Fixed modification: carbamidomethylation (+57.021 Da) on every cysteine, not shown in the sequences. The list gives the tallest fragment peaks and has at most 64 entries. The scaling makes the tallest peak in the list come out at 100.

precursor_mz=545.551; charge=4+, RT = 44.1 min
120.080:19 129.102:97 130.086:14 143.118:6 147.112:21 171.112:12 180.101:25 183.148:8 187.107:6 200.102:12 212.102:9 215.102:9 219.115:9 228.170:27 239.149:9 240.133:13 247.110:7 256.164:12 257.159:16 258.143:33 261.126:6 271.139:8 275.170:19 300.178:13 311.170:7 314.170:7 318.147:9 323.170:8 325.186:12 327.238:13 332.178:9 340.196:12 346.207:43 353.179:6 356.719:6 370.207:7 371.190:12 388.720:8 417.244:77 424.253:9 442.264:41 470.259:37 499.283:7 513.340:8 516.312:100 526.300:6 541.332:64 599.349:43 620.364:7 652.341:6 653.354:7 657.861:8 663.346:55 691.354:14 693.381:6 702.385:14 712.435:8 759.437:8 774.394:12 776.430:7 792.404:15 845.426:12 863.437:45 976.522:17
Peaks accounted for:
mz,ion
147.112,y1 +K
275.170,y2 +Q
346.207,y3 +A
417.244,y4 +A
516.312,y5 +V
663.346,y6 +M[+15.9949]
332.178,y6++
776.430,y7 +L
388.720,y7++
976.522,y18++
228.170,b2 +VK
327.238,b3 +V
442.264,b4 +D
541.332,b5 +V
702.385,b13++
129.102,y1-H2O
130.086,y1-NH3
257.159,y2-H2O
258.143,y2-NH3
499.283,y5-NH3
599.349,y6-CH4SO
300.178,y6-CH4SO++
712.435,y7-CH4SO
356.719,y7-CH4SO++
424.253,b4-H2O
657.861,b12-H2O++
693.381,b13-H2O++
513.340,a5
143.118,internal VA-CO
171.112,internal VA
187.107,internal VD-CO
200.102,internal AQ
212.102,internal PN
215.102,internal VD
219.115,internal M[+15.9949]V-CO
247.110,internal M[+15.9949]V
261.126,internal LM[+15.9949]
271.139,internal AAQ
311.170,internal VPN
314.170,internal VDV
318.147,internal M[+15.9949]VA
340.196,internal PNK
370.207,internal VAAQ
691.354,internal PNKFGF
120.080,F immonium
Peptide call: VKVDVPNKFGFTALM[+15.9949]VAAQK 99%
Chemical formula: C100H163N25O27S | Monoisotopic mass: 2178.1871 Da | Matched intensity: 78% | Backbone bonds with an ion: 11 of 19 | Protein: Fibronectin type 3 and ankyrin repeat domains protein 1 (FANK1, Q8TC84) | Location: 135-154 | Neutral mass: 2178.175 Da

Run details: Taxonomy: Homo sapiens. Enzyme: trypsin. Frag. method: HCD.